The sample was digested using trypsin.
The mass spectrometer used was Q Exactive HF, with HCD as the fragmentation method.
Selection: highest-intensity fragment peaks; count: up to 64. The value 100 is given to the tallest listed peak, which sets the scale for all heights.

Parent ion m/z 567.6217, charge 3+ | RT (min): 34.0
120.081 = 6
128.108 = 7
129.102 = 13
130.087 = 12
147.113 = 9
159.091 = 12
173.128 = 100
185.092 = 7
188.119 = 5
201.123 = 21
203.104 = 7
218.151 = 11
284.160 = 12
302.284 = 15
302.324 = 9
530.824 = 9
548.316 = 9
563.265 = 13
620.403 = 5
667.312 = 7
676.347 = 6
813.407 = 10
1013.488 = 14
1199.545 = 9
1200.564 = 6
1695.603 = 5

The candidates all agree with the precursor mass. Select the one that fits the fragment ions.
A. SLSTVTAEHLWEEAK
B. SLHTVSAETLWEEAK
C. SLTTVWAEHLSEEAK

(C)

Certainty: 0.99
Ions assigned: [(147.113, "y1"), (218.151, "y2"), (563.265, "y5"), (676.347, "y6"), (813.407, "y7"), (1013.488, "y9"), (1199.545, "y10"), (201.123, "b2"), (129.102, "y1-18"), (130.087, "y1-17"), (284.160, "b3-18"), (173.128, "a2"), (185.092, "int TT-18"), (203.104, "int TT"), (159.091, "Imm-W")]